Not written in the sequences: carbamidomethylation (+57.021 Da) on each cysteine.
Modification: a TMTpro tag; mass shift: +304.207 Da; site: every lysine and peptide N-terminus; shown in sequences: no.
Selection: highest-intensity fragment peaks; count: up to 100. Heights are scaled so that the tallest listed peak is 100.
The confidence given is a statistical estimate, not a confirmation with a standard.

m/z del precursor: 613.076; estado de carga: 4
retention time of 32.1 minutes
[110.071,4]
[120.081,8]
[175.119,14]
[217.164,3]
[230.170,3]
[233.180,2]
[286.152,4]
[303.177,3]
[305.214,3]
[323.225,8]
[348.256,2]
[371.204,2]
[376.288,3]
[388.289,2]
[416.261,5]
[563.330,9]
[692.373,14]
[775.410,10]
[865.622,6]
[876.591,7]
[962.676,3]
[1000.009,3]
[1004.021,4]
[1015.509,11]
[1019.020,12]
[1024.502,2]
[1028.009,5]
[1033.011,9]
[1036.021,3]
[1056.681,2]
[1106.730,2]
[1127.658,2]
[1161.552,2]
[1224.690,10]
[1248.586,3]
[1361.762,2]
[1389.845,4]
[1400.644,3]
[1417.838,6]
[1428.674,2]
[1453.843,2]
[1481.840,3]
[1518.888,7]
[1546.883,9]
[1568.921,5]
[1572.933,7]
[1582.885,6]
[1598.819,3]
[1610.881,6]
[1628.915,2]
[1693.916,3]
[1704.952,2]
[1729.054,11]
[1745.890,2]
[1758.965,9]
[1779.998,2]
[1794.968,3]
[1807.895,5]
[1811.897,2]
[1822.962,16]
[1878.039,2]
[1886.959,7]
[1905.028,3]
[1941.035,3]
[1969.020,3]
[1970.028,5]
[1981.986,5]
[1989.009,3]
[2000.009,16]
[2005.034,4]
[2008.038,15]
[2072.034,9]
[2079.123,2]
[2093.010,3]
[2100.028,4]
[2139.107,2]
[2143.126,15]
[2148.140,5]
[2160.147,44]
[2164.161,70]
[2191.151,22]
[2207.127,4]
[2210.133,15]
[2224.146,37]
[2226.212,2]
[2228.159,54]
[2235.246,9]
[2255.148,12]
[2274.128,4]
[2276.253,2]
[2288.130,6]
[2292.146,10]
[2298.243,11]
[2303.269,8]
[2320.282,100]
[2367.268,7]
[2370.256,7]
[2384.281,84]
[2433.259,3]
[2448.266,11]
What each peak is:
m/z 175.119: y1
m/z 303.177: y2
m/z 416.261: y3
m/z 563.330: y4
m/z 692.373: y5
m/z 1481.840: b7
m/z 1610.881: b8
m/z 1886.959: b10
m/z 286.152: y2-NH3
m/z 775.410: y6-CH4SO
m/z 1161.552: y9-CH4SO
m/z 1248.586: y10-CH4SO
m/z 876.591: b2-NH3
m/z 1417.838: b7-CH4SO
m/z 1546.883: b8-CH4SO
m/z 1693.916: b9-CH4SO
m/z 1822.962: b10-CH4SO
m/z 1970.028: b11-CH4SO
m/z 865.622: a2
m/z 962.676: a3
m/z 1453.843: a7
m/z 1582.885: a8
m/z 120.081: Imm-F
m/z 305.214: tag ion
Putative IDs:
* RKPM[Oxidation]SQEEM[Oxidation]EFIQR: 90%
Modifications: oxidation on M4 and oxidation on M9 | Theoretical neutral mass: 2448.2750 Da | Intensity explained: 16% | Backbone bonds with an ion: 7 of 13 | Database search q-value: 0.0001

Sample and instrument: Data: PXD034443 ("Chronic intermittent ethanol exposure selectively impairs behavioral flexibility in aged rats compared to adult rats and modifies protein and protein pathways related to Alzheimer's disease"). The sample material stems from Rattus norvegicus. Sample details: material: hippocampus; time: aged (70 weeks old at start); tmt mix: ethanol gavage and water gavage rats; fraction: 3. The protein sample was treated with trypsin for digestion. Instrument used: Q Exactive HF.